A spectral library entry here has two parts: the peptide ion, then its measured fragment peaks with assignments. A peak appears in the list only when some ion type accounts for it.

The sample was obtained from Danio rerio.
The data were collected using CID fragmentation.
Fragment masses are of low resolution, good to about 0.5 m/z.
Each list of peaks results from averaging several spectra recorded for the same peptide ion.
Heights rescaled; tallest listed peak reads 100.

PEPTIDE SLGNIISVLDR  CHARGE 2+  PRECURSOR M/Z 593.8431
702.40|100 (y6)
589.40|72 (y5)
703.40|38 (y6 isotope)
986.60|30 (y9)
468.20|28 (b5-NH3)
581.40|24 (b6-NH3)
403.20|17 (y3)
584.80|17 (p-H2O 2+)
467.20|16 (b5-H2O)
590.40|14 (y5 isotope)
815.60|13 (y7)
502.20|12 (y4)
580.40|11 (b6-H2O)
469.40|10 (b5-NH3 isotope)
987.60|9 (y9 isotope)
173.00|8 (a2)
Match confidence: secure

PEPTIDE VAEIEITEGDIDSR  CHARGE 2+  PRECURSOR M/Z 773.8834
662.40|100 (y6)
892.60|46 (y8)
791.40|31 (y7)
765.00|25 (p-H2O 2+)
663.40|23 (y6 isotope)
1005.60|20 (y9)
1170.80|17 (b11)
885.60|15 (b8)
1134.60|15 (y10)
605.40|14 (y5)
867.60|13 (b8-H2O)
756.40|12 (b7)
377.20|12 (y3)
262.20|10 (y2)
542.20|9 (b5)
738.40|8 (b7-H2O)
1247.60|8 (y11)
655.40|7 (b6)
1285.60|5 (b12)
857.60|5 (a8)
Match confidence: secure